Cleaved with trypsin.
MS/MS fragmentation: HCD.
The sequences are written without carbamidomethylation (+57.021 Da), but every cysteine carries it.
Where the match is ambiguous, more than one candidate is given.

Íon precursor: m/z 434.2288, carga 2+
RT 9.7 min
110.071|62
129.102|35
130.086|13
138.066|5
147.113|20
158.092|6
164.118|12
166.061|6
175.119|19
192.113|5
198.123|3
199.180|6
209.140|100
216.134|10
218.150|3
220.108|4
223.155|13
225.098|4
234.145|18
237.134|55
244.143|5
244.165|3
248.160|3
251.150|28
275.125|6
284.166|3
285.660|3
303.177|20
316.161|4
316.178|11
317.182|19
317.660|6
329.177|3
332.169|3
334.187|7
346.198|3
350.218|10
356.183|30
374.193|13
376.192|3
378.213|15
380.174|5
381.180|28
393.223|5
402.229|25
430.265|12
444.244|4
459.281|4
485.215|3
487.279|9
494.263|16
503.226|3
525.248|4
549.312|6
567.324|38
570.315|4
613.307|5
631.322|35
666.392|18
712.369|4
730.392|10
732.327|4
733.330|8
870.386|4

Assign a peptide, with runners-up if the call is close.
HVHLM[Oxidation]SK [99%]

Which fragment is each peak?
y1 = 147.11 | y2 = 234.15 | y3 = 381.18 | y4 = 494.26 | y5 = 631.32 | y6 = 730.39 | b2 = 237.13 | b3 = 374.19 | b4 = 487.28 | b4^2 = 244.14 | b5^2 = 317.66 | y1-H2O = 129.10 | y1-NH3 = 130.09 | y2-H2O = 216.13 | y3-CH4SO = 317.18 | y4-CH4SO = 430.27 | y5-CH4SO = 567.32 | y5-H2O = 613.31 | y6-CH4SO = 666.39 | b3-H2O = 356.18 | b5-CH4SO = 570.32 | a2 = 209.14 | a3 = 346.20 | a4 = 459.28 | parent-CH4SO^2 = 402.23 | int(HL-CO) = 223.16 | int(HL) = 251.15 | int(VHL) = 350.22 | int(HLM[Oxidation]S) = 485.22 | imm(H) = 110.07

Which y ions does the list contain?
y1, y2, y3, y4, y5 and y6.